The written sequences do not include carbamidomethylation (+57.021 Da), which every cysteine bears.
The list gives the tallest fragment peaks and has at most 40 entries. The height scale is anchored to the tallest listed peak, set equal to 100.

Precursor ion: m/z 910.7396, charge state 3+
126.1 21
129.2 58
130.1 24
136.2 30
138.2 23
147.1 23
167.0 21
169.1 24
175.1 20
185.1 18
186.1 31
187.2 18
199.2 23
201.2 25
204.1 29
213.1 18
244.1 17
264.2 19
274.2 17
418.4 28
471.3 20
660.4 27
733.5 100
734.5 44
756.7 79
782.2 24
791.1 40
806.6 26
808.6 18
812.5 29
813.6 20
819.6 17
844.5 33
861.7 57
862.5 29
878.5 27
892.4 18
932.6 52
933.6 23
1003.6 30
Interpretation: unidentified
Observed mass: 2729.197 Da

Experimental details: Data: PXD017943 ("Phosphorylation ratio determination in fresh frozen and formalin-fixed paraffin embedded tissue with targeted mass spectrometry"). The sample was prepared from Homo sapiens. The sample: material: fresh frozen brain tissue; clinical group: normal brain. Source instrument: Orbitrap Fusion Lumos. Fragment tolerance: 0.5 m/z.